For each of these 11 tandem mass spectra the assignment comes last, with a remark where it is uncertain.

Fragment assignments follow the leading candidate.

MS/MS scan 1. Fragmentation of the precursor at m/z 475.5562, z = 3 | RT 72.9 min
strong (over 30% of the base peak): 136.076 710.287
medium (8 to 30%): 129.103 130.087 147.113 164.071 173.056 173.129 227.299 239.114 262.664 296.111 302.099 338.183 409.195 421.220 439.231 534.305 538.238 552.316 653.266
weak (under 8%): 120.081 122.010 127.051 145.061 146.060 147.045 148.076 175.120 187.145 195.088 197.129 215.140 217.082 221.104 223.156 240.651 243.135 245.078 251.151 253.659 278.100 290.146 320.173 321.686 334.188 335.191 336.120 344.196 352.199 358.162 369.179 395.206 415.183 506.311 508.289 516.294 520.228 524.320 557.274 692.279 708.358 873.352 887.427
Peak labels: no ion series assigned
Possible sequences: no reliable match
Observed mass: 1423.647 Da

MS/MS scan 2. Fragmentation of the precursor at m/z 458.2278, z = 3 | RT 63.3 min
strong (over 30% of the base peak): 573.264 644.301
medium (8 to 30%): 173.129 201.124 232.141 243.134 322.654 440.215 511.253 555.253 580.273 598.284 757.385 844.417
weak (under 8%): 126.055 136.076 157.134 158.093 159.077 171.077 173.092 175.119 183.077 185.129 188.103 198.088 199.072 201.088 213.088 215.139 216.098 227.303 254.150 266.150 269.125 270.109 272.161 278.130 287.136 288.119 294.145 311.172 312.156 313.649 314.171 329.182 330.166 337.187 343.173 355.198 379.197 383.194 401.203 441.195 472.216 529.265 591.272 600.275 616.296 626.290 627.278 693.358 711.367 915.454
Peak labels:
- 644.301: y6+
- 573.264: y5+
- 173.129: int(SL-CO)
- 598.284: b6-H2O+
- 555.253: y5-H2O+
- 232.141: y2+
- 757.385: y7+
- 844.417: y8+
- 511.253: b5-H2O+
- 322.654: y6++
- 201.124: int(SL)
- 243.134: int(LE)
- 440.215: b4-H2O+
- 278.130: y5-H2O++
- 198.088: b2-H2O+
- 311.172: b3-H2O+
- 312.156: b3-NH3+
- 216.098: b2+
- 626.290: y6-H2O+
- 175.119: y1+
- 915.454: y9+
- 173.092: int(EA-CO)
- 254.150: int(ASL-H2O)
- 201.088: int(EA)
- 215.139: int(LE-CO)
- 270.109: int(T[Dehydrated]EG)
- 313.649: y6-H2O++
- 441.195: b4-NH3+
- 159.077: int(AS)
- 183.077: int(EA-H2O)
- 188.103: a2+
- 616.296: b6+
- 329.182: b3+
- 627.278: y6-NH3+
- 401.203: int(SLEA)
- 330.166: int(SLE)
- 158.093: y1-NH3+
- 213.088: int(ET[Dehydrated])
- 379.197: y7++
- 157.134: int(LA-CO)
- 199.072: b2-NH3+
- 287.136: y5++
- 288.119: int(EAS)
- 529.265: b5+
- 711.367: b7-H2O+
- 272.161: int(ASL)
- 343.173: y3-H2O+
- 185.129: int(LA)
- 314.171: int(LEA)
Possible sequences: {"QSLEASLAET[Dehydrated]EGR": "less likely", "QSLEASLAETE[Dehydrated]GR": "less likely", "QSLEASLAE[Dehydrated]TEGR": "less likely"}
The peaks do not settle the modification site.
Observed mass: 1371.662 Da

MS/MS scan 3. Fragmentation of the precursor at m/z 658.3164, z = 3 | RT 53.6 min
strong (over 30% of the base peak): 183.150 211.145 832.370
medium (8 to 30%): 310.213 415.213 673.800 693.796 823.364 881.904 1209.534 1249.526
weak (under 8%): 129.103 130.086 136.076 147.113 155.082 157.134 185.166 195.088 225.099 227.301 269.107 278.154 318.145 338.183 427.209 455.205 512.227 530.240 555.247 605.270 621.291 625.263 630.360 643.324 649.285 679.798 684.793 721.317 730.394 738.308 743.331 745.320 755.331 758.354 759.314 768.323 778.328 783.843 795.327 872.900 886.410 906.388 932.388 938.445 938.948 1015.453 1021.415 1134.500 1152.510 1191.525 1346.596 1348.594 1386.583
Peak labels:
- 211.145: b2+
- 832.370: y14++
- 183.150: a2+
- 310.213: b3+
- 415.213: y3+
- 881.904: y15++
- 823.364: y14-H2O++
- 1209.534: y10+
- 673.800: y11++
- 278.154: y2+
- 643.324: y5+
- 783.843: y13++
- 1152.510: y9+
- 455.205: int(PGYH)
- 1015.453: y8+
- 512.227: y4-H2O+
- 530.240: y4+
- 649.285: int(PGYHGH)
- 269.107: int(HM)
- 555.247: y14+++
- 1134.500: y9-H2O+
- 129.103: y1-H2O+
- 147.113: y1+
- 755.331: y12++
- 872.900: y15-H2O++
- 155.082: int(PG)
- 1346.596: y11+
- 886.410: y7+
- 136.076: Imm-Y
- 938.948: y16++ M+1
- 318.145: int(PGY)
- 758.354: y6+
- 195.088: int(HG)
- 130.086: y1-NH3+
- 605.270: y10++
- 1191.525: y10-H2O+
- 938.445: y16++
Possible sequences: {"PLVPGYHGHEQDIDHMK": "almost certain"}
Observed mass: 1971.927 Da

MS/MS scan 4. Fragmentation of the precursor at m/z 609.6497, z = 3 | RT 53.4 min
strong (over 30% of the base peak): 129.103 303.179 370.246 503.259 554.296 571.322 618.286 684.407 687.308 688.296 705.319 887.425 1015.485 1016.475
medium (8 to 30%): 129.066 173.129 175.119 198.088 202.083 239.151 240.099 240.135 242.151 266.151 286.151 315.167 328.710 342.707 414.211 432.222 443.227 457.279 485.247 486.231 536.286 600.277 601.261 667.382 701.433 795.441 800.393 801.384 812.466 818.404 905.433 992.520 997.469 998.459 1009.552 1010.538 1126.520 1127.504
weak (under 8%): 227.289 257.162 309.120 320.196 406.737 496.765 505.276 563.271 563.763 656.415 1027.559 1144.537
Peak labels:
- 705.319: y6+
- 687.308: y6-H2O+
- 571.322: b5+
- 684.407: b6+
- 503.259: y4+
- 688.296: y6-NH3+
- 887.425: y8+
- 1015.485: y9+
- 554.296: b5-NH3+
- 303.179: y2+
- 618.286: y5+
- 370.246: b3+
- 812.466: b7+
- 800.393: y7-H2O+
- 998.459: y9-NH3+
- 818.404: y7+
- 667.382: b6-NH3+
- 286.151: y2-NH3+
- 801.384: y7-NH3+
- 242.151: int(QI)
- 486.231: y4-NH3+
- 992.520: b9-NH3+
- 175.119: y1+
- 240.135: b2-NH3+
- 315.167: int(ISN)
- 485.247: y4-H2O+
- 795.441: b7-NH3+
- 1126.520: y10-NH3+
- 342.707: b6++
- 202.083: int(SN)
- 600.277: y5-H2O+
- 601.261: y5-NH3+
- 432.222: y3+
- 239.151: b2-H2O+
- 1009.552: b9+
- 198.088: int(QS[Dehydrated])
- 457.279: b4+
- 414.211: y3-H2O+
- 997.469: y9-H2O+
- 443.227: int(QISN)
- 563.763: y10-NH3++
- 563.271: y10-H2O++
- 257.162: b2+
- 505.276: b9++
- 496.765: b9-NH3++
- 656.415: a6+
- 406.737: b7++
Possible sequences: {"KQISNLQQS[Dehydrated]ISDAEQR": "more likely than not", "KQISNLQQSIS[Dehydrated]DAEQR": "less likely"}
The peaks do not settle the modification site.
Observed mass: 1825.927 Da

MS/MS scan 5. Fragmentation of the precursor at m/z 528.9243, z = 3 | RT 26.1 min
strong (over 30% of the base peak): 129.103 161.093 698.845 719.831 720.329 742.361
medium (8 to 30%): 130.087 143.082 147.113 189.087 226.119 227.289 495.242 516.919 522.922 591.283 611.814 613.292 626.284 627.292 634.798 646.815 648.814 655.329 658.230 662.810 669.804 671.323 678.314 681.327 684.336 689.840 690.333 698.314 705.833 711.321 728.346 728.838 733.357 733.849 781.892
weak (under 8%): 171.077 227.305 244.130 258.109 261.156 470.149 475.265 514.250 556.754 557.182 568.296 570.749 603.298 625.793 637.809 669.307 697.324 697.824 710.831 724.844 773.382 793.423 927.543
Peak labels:
- 698.845: y13++
- 742.361: y14++
- 720.329: b14++ M+1
- 161.093: a2+
- 129.103: y1-H2O+
- 719.831: b14++
- 662.810: b13++
- 690.333: y13-NH3++
- 189.087: b2+
- 655.329: y12++
- 147.113: y1+
- 130.087: y1-NH3+
- 627.292: b12++
- 733.849: y14-NH3++
- 226.119: int(PQ)
- 658.230: b7+
- 733.357: y14-H2O++
- 689.840: y13-H2O++
- 646.815: y12-NH3++
- 522.922: prec-H2O+++
- 611.814: y11++
- 711.321: b14-NH3++
- 495.242: y14+++
- 927.543: y8+
- 171.077: b2-H2O+
- 261.156: y2+
- 603.298: y11-NH3++
- 570.749: b11++
- 568.296: y10++
- 244.130: y2-NH3+
- 258.109: b3-H2O+
- 710.831: b14-H2O++
Possible sequences: {"TSSSSADRPQTLANK with a sodium ion in place of a proton (+21.982 Da) (unlocalised)": "highly likely"}
Observed mass: 1583.751 Da

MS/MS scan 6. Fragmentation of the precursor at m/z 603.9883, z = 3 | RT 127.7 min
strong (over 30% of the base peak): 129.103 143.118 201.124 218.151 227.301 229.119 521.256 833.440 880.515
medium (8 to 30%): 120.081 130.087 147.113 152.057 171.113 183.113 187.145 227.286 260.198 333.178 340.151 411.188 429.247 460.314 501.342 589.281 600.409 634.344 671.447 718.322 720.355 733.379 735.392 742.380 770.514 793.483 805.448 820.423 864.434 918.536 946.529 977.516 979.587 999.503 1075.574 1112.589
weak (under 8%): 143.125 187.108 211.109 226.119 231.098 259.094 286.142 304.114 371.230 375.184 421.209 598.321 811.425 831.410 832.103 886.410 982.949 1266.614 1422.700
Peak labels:
- 143.118: a2+
- 201.124: y2-NH3+
- 521.256: y5+
- 129.103: y1-H2O+
- 833.440: b8+
- 218.151: y2+
- 171.113: b2+
- 735.392: y7+
- 820.423: y15++
- 720.355: b7+
- 147.113: y1+
- 742.380: y13++
- 634.344: y6+
- 805.448: a8+
- 864.434: y8+
- 946.529: b9+
- 1075.574: b10+
- 130.087: y1-NH3+
- 733.379: y13-H2O++
- 333.178: y3+
- 977.516: y9+
- 918.536: a9+
- 304.114: int(STD)
- 231.098: int(ET)
- 811.425: y15-H2O++
- 421.209: int(LGVE[Cation:Na])
Possible sequences: {"GLGVEELILETISTDAK + a sodium ion in place of a proton (+21.982 Da) (site open)": "highly likely"}
Observed mass: 1808.943 Da

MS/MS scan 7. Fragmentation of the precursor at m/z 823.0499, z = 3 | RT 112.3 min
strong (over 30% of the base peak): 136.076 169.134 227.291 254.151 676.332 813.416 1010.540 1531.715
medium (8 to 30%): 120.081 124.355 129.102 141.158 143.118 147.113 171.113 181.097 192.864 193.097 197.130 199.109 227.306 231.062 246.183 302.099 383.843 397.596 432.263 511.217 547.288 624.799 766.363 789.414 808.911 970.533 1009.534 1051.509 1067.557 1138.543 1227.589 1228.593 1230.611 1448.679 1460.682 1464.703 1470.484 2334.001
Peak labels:
- 676.332: y5+
- 120.081: Imm-F
- 1138.543: y9+
- 432.263: y3+
- 547.288: y4+
- 302.099: int(DDA)
- 129.102: y1-H2O+
- 171.113: b2+
- 789.414: y6+
- 1464.703: y12+
- 143.118: a2+
- 147.113: y1+
- 246.183: y2+
- 1051.509: y8+
- 624.799: y10-H2O++
Possible sequences: {"GLMSIEDDAAPTQSDFIEN[Deamidated]WVK": "highly likely"}
Observed mass: 2466.128 Da

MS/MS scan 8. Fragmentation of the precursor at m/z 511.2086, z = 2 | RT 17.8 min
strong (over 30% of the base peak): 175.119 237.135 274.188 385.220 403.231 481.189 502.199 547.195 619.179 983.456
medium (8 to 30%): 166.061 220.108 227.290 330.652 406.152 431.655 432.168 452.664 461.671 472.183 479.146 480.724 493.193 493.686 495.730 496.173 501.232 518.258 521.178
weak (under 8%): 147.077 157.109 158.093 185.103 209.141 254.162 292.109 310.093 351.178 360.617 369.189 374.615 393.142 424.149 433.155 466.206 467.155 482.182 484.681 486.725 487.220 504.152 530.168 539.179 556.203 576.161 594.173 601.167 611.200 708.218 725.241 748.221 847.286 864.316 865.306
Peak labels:
- 502.199: prec-H2O++
- 175.119: y1+
- 403.231: y3+
- 237.135: b2+
- 385.220: y3-H2O+
- 619.179: b5+
- 274.188: y2+
- 461.671: y7++
- 501.232: y4-NH3+
- 452.664: y7-H2O++
- 518.258: y4+
- 504.152: b4+
- 748.221: b6+
- 158.093: y1-NH3+
- 351.178: b3+
- 847.286: b7+
- 374.615: b6++
- 601.167: b5-H2O+
- 209.141: a2+
- 157.109: y1-H2O+
- 393.142: y6++
- 424.149: b7++
- 310.093: b5++
Possible sequences: {"VHNDDEVR + a potassium ion in place of a proton (+37.956 Da) (site open)": "highly likely"}
Observed mass: 1020.403 Da

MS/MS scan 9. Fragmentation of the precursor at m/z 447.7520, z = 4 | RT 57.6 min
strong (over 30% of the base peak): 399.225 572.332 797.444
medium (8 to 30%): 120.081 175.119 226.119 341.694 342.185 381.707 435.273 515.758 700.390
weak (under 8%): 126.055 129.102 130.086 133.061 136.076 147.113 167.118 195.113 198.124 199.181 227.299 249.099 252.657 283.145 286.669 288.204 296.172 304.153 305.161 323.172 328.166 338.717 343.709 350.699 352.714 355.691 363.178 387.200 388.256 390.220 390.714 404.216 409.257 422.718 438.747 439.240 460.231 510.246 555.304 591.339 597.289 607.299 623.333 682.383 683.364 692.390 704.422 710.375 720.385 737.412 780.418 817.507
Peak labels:
- 175.119: b3-H2O++
- 409.257: b7++
- 388.256: y4+
- 352.714: b6++
- 147.113: y1+
- 817.507: b7+
- 296.172: b5++
- 130.086: y1-NH3+
- 129.102: y1-H2O+
- 704.422: b6+
- 343.709: b6-H2O++
- 591.339: b5+
- 252.657: b4++
Possible sequences: {"RPIHSILIAN[Ammonia-loss]NGMAAVK": "less likely", "RPIHSILIANN[Ammonia-loss]GMAAVK": "less likely"}
The peaks do not settle the modification site.
Observed mass: 1786.979 Da

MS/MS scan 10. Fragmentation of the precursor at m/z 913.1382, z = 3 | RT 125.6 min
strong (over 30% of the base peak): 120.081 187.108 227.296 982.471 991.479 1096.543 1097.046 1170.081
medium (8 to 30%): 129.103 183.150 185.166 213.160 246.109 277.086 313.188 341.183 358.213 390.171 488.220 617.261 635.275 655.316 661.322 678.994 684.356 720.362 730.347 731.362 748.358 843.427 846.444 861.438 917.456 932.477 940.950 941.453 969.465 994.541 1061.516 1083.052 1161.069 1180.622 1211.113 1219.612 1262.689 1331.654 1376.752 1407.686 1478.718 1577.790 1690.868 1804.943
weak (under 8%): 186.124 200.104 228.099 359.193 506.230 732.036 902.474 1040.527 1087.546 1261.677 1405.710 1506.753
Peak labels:
- 120.081: Imm-F
- 187.108: y2+
- 1097.046: b21++ M+1
- 991.479: b19++
- 1170.081: b22++
- 1096.543: b21++
- 982.471: b19-H2O++
- 1376.752: y13+
- 246.109: b3+
- 861.438: b8+
- 341.183: b4-H2O+
- 1219.612: b23++
- 748.358: b7+
- 730.347: b7-H2O+
- 390.171: int(IM[Oxidation]E)
- 635.275: b6+
- 843.427: b8-H2O+
- 932.477: b9+
- 488.220: b5-H2O+
- 941.453: b18++ M+1
- 277.086: int(M[Oxidation]E)
- 213.160: int(VI)
- 1161.069: b22-H2O++
- 1180.622: y11+
- 1211.113: b23-NH3++
- 617.261: b6-H2O+
- 358.213: int(PLF)
- 720.362: a7+
- 1061.516: b10+
- 684.356: b7-CH4SO+
- 1262.689: y12-H2O+ M+1
- 940.950: b18++
- 185.166: int(VI-CO)
- 1261.677: y12-H2O+
- 228.099: b3-H2O+
- 1087.546: b21-H2O++
- 359.193: b4+
- 186.124: int(GK)
- 506.230: b5+
Possible sequences: {"SGTIM[Oxidation]ELLAEDGKPVSVDTPLFVIAP with a sodium ion in place of a proton (+21.982 Da); the site is not settled": "highly likely"}
Observed mass: 2736.393 Da

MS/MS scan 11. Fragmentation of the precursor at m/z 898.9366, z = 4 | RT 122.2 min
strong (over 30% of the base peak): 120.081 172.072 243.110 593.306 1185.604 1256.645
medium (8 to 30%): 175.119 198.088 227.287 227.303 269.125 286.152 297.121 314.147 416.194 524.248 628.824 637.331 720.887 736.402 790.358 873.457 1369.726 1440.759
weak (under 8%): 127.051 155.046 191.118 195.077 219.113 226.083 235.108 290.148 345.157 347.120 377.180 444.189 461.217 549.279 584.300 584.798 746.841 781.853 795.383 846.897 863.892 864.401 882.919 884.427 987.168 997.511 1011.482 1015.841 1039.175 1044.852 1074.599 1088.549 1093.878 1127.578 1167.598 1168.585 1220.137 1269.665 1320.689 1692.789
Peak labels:
- 1185.604: y10+
- 243.110: b3+
- 593.306: y10++
- 172.072: b2+
- 120.081: Imm-F
- 1256.645: y11+
- 314.147: b4+
- 1440.759: y13+
- 297.121: b4-NH3+
- 637.331: y5+
- 1369.726: y12+
- 628.824: y11++
- 736.402: y6+
- 175.119: y1+
- 524.248: y4+
- 286.152: a4+
- 720.887: y13++
- 873.457: y7+
- 444.189: b5-NH3+
- 1168.585: y10-NH3+
- 155.046: b2-NH3+
- 191.118: int(AF-CO)
- 1088.549: y9+
- 1093.878: y30+++
- 377.180: y3+
- 461.217: b5+
- 1044.852: y29+++
- 584.798: y10-NH3++
- 1015.841: y28+++
- 219.113: int(AF)
- 235.108: int(FS)
- 290.148: y2+
- 549.279: int(PTNHV)
- 1269.665: y23++
- 1167.598: y10-H2O+
- 584.300: y10-H2O++
- 347.120: int(SSGD)
- 226.083: b3-NH3+
Possible sequences: {"GNAAFSSGDFTTAINHFTEAIALAPTNHVLFSN[Deamidated]R": "highly likely"}
Observed mass: 3591.717 Da

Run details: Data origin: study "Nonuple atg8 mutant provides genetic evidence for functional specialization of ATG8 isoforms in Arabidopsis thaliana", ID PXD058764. The sample material stems from Arabidopsis thaliana. Seedlings in ½ MS or nitrogen-free ½ MS overnight, 50 µM biotin 1 h; streptavidin pull-down, on-bead trypsin digestion; nanoLC C18 120 min gradient, Orbitrap Exploris 480 DDA with FAIMS (CV −45/−60/−75 V). The sample: strain: Col-0; material: seedlings, 7-day-old; extract: streptavidin pull-down of biotinylated proteins, on-bead trypsin digest. Protease used: trypsin. Acquisition: HCD on Orbitrap Exploris 480.